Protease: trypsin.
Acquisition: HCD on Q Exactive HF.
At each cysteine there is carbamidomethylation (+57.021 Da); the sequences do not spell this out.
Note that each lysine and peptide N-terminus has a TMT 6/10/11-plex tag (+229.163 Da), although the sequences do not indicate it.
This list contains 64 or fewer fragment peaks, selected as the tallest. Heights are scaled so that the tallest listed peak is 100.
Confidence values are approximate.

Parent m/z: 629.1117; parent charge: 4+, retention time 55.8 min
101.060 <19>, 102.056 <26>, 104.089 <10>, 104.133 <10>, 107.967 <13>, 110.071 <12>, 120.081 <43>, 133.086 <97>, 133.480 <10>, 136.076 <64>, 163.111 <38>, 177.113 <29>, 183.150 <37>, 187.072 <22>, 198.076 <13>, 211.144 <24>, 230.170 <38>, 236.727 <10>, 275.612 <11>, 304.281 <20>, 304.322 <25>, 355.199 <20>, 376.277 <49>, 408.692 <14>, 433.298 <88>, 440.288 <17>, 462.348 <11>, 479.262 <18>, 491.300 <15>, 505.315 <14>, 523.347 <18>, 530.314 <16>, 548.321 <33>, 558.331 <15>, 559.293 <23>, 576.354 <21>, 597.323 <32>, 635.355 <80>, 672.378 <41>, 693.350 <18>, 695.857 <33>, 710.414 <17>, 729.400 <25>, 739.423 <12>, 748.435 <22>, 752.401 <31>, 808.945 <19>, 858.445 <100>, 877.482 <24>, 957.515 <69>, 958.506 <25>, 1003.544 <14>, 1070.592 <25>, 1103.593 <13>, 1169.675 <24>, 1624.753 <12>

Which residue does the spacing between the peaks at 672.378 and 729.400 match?
The gap equals 57.022 and corresponds to glycine (G), which has a residue mass of 57.021.

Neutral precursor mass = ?
The expression (m/z − 1.00728) × 4 evaluates to 2512.418 Da.

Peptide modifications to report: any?
Modifications to report: none.

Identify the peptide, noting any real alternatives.
DDVIGEVLVPLSGIELSDGK 99%

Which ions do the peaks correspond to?
858.445 = b6, 433.298 = y2, 635.355 = y4, 957.515 = b7, 376.277 = y1, 672.378 = b4, 230.170 = cleaved tag, 548.321 = y3, 597.323 = internal PLSGIE, 102.056 = imm(E), 729.400 = b5, 1070.592 = b8, 877.482 = y6, 1169.675 = b9, 559.293 = b3, 748.435 = y5, 355.199 = internal PLSG, 530.314 = y3-H2O